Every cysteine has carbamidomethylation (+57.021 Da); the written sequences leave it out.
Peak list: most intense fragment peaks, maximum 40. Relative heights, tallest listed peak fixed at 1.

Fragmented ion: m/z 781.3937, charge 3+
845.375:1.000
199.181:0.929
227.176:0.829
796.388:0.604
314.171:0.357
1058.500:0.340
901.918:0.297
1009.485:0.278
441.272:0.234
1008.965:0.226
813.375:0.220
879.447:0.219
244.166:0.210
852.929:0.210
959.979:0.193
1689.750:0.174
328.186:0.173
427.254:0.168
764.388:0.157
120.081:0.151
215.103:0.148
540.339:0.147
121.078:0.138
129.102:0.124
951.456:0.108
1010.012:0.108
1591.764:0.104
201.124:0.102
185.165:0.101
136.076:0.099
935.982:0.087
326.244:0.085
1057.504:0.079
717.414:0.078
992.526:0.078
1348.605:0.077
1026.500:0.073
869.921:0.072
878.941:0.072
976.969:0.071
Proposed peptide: no peptide assigned
Observed mass: 2341.159 Da

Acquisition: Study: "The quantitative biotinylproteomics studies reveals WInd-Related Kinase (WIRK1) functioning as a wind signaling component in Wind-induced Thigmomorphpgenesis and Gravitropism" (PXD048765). The origin of the sample is Arabidopsis thaliana. Measurements were performed with Orbitrap Fusion Lumos as the instrument.